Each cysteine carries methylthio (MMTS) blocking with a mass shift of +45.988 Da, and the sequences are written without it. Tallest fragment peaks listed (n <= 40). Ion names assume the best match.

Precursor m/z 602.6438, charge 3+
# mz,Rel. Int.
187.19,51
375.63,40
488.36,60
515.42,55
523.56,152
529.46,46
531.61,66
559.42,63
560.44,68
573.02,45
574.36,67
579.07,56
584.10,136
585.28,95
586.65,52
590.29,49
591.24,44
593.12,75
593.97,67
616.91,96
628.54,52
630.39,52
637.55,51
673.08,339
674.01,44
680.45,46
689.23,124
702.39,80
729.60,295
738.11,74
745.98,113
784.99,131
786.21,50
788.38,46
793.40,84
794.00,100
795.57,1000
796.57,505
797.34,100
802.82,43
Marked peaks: [(574.36, "y5"), (689.23, "y6"), (788.38, "y7"), (637.55, "y11(2+)"), (673.08, "y12(2+)"), (729.60, "y13(2+)"), (559.42, "b10(2+)"), (616.91, "b11(2+)"), (738.11, "b13(2+)"), (187.19, "y2-NH3")]
Peptide call: ACQIAEDKLVDELKGK
Estimated confidence: 99%
Theoretical neutral mass: 1804.9063 Da; Mass error: +1.8 ppm; Matched intensity: 26%; Bonds covered: 7 of 15; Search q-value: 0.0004; Protein match: glutamate dehydrogenase [NAD(P)(+)] (BEMITA_LOCUS4156, A0A9P0A644); Location: 71-86; Taxon: Bemisia tabaci; Neutral mass: 1804.910 Da

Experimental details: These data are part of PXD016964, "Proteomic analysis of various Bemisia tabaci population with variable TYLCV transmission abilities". The sample material stems from Bemisia tabaci. Sample details: material: whole adult insects; medium: cotton seedlings. The peptides come from proteins digested with trypsin. Instrument | LTQ Orbitrap Velos. Fragment masses are of low resolution, good to about 0.5 m/z.